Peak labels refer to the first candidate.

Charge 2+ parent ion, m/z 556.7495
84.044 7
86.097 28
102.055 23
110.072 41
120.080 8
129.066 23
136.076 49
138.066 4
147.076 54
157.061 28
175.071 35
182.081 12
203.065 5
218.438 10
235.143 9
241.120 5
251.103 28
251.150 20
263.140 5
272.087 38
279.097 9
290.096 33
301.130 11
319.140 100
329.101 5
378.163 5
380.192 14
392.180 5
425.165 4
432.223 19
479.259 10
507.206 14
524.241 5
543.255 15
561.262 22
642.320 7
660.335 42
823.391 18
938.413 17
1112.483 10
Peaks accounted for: {"y1": 182.08, "y2": 319.14, "y3": 432.22, "y4": 561.26, "y5": 660.34, "y6": 823.39, "y7": 938.41, "b2": 175.07, "b3": 290.10, "y2-H2O": 301.13, "y4-H2O": 543.26, "y5-H2O": 642.32, "b2-H2O": 157.06, "b3-H2O": 272.09, "a2": 147.08, "precursor": 1112.48, "internal SD": 203.07, "internal YV-CO": 235.14, "internal DY-CO": 251.10, "internal IH": 251.15, "internal YV": 263.14, "internal DY": 279.10, "internal DYV": 378.16, "internal EIH": 380.19, "internal YVE": 392.18, "internal VEIH": 479.26, "internal DYVE": 507.21, "immonium E-H2O": 84.04, "immonium L/I": 86.10, "immonium E": 102.06, "immonium H": 110.07, "immonium Y": 136.08}
Leading candidate: SSDYVEIHY
Chance of being right: 0.99
Mods: none | Calculated mass: 1111.4822 Da | Explained intensity: 92% | Bonds covered: 7 of 8 | Precursor neutral mass: 1111.484 Da | Residues the ladder does not order: none

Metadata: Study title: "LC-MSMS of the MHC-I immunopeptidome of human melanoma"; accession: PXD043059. Organism: Homo sapiens. Recorded for this sample: extract: MHC class I immunoprecipitated peptides. Digestion enzyme: none used. Instrument | orbitrap.